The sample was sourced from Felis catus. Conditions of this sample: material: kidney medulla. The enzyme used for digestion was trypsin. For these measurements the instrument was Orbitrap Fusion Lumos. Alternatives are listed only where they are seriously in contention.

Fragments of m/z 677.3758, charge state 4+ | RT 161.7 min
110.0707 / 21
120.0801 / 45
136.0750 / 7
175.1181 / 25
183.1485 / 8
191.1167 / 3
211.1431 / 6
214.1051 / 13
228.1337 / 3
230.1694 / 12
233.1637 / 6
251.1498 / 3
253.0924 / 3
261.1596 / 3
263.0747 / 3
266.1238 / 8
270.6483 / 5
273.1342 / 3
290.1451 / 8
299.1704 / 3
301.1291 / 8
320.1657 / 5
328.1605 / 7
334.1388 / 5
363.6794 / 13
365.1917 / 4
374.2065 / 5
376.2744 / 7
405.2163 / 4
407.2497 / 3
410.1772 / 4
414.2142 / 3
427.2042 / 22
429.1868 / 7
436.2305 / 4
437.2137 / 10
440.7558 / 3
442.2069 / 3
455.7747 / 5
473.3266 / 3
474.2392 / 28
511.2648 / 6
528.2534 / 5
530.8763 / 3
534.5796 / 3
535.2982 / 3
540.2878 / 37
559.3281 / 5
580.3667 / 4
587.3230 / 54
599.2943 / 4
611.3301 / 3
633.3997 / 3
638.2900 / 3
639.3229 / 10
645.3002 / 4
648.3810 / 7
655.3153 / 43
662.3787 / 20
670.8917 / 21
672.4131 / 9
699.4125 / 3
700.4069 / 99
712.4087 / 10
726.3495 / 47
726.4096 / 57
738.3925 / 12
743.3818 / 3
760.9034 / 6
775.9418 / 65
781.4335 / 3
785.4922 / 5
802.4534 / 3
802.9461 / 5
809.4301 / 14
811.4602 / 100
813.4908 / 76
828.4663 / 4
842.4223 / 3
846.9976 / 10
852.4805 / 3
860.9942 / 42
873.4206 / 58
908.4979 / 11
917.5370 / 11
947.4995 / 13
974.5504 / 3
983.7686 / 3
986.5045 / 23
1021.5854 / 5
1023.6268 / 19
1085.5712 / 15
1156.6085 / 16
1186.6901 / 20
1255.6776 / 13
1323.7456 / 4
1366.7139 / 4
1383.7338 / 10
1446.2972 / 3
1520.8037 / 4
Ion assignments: 175.1181 y1 +R | 290.1451 y2 +D | 427.2042 y3 +H | 214.1051 y3(2+) | 540.2878 y4 +L | 270.6483 y4(2+) | 655.3153 y5 +D | 328.1605 y5(2+) | 726.3495 y6 +A | 363.6794 y6(2+) | 873.4206 y7 +F | 437.2137 y7(2+) | 986.5045 y8 +L | 1085.5712 y9 +V | 1156.6085 y10 +A | 1255.6776 y11 +V | 1383.7338 y12 +Q | 1520.8037 y13 +H | 760.9034 y13(2+) | 947.4995 y16(2+) +PIY | 474.2392 b2 +[TMT6plex]-ED | 587.3230 b3 +L | 700.4069 b4 +L | 813.4908 b5 +L | 1023.6268 b7 +PI | 1186.6901 b8 +Y | 1323.7456 b9 +H | 662.3787 b9(2+) | 726.4096 b10(2+) +Q | 775.9418 b11(2+) +V | 811.4602 b12(2+) +A | 860.9942 b13(2+) +V | 917.5370 b14(2+) +L | 410.1772 y3-NH3 | 638.2900 y5-NH3 | 1366.7139 y12-NH3 | 802.4534 b12-H2O(2+) | 802.9461 b12-NH3(2+) | 852.4805 b13-NH3(2+) | 559.3281 a3 | 672.4131 a4 | 785.4922 a5 | 183.1485 int. LP-CO | 211.1431 int. LP | 228.1337 int. QV | 233.1637 int. LF-CO | 251.1498 int. LH | 253.0924 int. HD | 261.1596 int. LF | 266.1238 int. HQ | 273.1342 int. YH-CO | 299.1704 int. QVA | 301.1291 int. YH | 334.1388 int. FAD | 365.1917 int. HQV | 374.2065 int. PIY | 414.2142 int. IYH | 429.1868 int. YHQ | 436.2305 int. HQVA | 511.2648 int. PIYH | 528.2534 int. YHQV | 639.3229 int. PIYHQ | 738.3925 int. PIYHQV | 110.0707 H immonium | 120.0801 F immonium | 136.0750 Y immonium | 230.1694 whole tag
Peptide: [TMT6plex]-EDLLLPIYHQVAVLFADLHDR
Estimated confidence: 99%
Modified residues: a TMT 6/10/11-plex tag on the N-terminus
Calculated monoisotopic mass: 2705.4744 Da
Precursor mass error: -0.1 ppm
Protein match: acetyl-CoA carboxylase (ACACB, A0ABI8AE72)
Taxon: Felis catus
Residues whose order the peaks leave open: E1-D2, P6-I7